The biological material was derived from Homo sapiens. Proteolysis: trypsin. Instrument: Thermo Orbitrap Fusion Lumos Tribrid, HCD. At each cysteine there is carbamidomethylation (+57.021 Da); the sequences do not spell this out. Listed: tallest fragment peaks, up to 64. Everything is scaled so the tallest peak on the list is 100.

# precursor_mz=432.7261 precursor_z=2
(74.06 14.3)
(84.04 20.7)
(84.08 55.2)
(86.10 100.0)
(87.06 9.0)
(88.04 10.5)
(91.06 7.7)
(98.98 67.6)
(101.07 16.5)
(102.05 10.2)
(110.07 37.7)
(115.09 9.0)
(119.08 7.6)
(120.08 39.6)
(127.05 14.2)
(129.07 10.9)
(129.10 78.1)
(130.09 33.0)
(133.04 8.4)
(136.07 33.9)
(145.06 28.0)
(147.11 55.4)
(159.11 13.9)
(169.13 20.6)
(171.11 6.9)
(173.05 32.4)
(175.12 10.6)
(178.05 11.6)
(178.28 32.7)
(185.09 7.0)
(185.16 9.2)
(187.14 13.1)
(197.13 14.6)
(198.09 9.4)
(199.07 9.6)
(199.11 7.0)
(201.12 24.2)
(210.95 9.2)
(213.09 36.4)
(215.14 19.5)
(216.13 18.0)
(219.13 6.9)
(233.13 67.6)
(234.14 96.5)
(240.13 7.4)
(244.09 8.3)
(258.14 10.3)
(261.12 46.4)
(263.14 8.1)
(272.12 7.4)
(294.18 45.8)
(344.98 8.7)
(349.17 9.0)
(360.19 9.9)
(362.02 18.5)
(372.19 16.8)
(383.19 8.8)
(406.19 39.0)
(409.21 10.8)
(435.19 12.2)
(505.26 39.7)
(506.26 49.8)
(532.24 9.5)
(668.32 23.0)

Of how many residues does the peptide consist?
Peptide length = 8 residues.

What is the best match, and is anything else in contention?
VPYVGDSK
Chance of being right: 99%

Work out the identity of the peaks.
y2 at 234.14 | y1-H2O at 129.10 | y1 at 147.11 | imm K-NH3 at 84.08 | y5 at 505.26 | y4 at 406.19 | imm Y at 136.07 | y1-NH3 at 130.09 | y6 at 668.32 | a2 at 169.13 | y2-H2O at 216.13 | b2 at 197.13 | imm D at 88.04 | b3 at 360.19 | int PYVGD at 532.24 | y3 at 349.17 | y7++ at 383.19 | int VGD at 272.12

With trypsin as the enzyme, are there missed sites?
No, none.

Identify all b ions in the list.
b2 and b3.